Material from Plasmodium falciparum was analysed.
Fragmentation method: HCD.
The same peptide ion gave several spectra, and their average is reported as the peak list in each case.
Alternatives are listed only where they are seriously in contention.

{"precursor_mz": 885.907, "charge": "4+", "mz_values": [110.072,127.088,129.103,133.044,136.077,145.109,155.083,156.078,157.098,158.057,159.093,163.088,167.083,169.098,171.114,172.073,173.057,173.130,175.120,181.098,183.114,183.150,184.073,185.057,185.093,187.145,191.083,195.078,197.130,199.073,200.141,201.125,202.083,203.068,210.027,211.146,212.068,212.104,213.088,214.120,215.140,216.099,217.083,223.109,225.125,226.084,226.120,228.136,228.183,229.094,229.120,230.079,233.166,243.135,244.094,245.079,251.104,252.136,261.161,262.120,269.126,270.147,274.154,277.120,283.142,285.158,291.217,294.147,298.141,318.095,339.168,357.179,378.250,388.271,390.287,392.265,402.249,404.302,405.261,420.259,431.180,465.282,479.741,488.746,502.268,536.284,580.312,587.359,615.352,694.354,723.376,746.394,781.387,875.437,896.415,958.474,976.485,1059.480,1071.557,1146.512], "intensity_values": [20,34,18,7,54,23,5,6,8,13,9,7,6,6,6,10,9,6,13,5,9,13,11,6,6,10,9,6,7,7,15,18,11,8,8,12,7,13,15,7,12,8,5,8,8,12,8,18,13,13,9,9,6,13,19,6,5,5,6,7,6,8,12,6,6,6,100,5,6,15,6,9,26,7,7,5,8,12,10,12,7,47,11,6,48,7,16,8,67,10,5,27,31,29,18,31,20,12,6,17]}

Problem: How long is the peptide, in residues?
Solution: It contains 29 residues.

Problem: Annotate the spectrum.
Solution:
291.217	y1+ +K[+144.1021]
378.250	y2+ +S
465.282	y3+ +S
580.312	y4+ +D
694.354	y5+ +N
781.387	y6+ +S
896.415	y7+ +D
1059.480	y8+ +Y
1146.512	y9+ +S
274.154	b1+ +[+144.1021]-E
502.268	b3+ +VE
615.352	b4+ +L
746.394	b5+ +M
875.437	b6+ +E
976.485	b7+ +T
339.168	y5-NH3++
958.474	b7-H2O+
1071.557	b8-H2O+
587.359	a4+
171.114	int. IG
173.130	int. LS-CO
183.114	int. LS-H2O
184.073	int. SN-H2O
185.057	int. SD-H2O
187.145	int. TI-CO
197.130	int. TI-H2O
200.141	int. NL-CO
201.125	int. LS
202.083	int. SN
203.068	int. SD
215.140	int. TI
216.099	int. EN-CO
223.109	int. SY-CO
225.125	int. EL-H2O
226.084	int. EN-H2O
228.136	int. NL
229.094	int. NN
229.120	int. VE
230.079	int. ND
243.135	int. EL
244.094	int. EN
251.104	int. SY
262.120	int. NF
318.095	int. SDD
357.179	int. IEN
431.180	int. LSDD
136.077	imm. Y
145.109	intact tag

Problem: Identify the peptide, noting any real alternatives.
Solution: [+144.1021]-EVELMETIENLSDDIGSNNFSYDSNDSSK[+144.1021], probability 99%

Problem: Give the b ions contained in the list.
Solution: b1, b3, b4, b5, b6 and b7.